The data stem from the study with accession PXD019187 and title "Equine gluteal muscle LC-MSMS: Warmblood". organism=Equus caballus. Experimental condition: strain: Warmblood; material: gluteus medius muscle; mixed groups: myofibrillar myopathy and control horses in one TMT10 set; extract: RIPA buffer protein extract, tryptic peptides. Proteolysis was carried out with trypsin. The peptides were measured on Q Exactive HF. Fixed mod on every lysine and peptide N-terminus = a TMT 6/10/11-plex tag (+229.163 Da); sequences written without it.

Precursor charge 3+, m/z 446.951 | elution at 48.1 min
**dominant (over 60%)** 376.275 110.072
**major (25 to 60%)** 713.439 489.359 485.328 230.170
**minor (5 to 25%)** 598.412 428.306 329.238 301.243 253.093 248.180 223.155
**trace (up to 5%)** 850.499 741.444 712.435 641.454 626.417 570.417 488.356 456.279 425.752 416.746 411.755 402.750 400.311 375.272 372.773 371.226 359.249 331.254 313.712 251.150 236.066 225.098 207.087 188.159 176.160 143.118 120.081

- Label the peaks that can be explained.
  110.07 [immonium H] | 223.16 [int. HI-CO] | 225.10 [int. DH-CO] | 230.17 [intact tag] | 251.15 [int. HI] | 253.09 [int. DH] | 301.24 [a(1)] | 313.71 [y(3)++] | 329.24 [b(1)] | 359.25 [y(1)-NH3] | 371.23 [y(4)++] | 376.28 [y(1)] | 400.31 [a(2)] | 416.75 [b(6)-H2O++] | 425.75 [b(6)++] | 428.31 [b(2)] | 456.28 [y(6)++] | 485.33 [b(3)] | 489.36 [y(2)] | 570.42 [a(4)] | 598.41 [b(4)] | 626.42 [y(3)] | 713.44 [b(5)] | 741.44 [y(4)] | 850.50 [b(6)]

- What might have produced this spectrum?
  VVGIDHIK - 99%

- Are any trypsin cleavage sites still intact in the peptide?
  The peptide contains none.

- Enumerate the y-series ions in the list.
  y1, y2, y3, y4 and y6.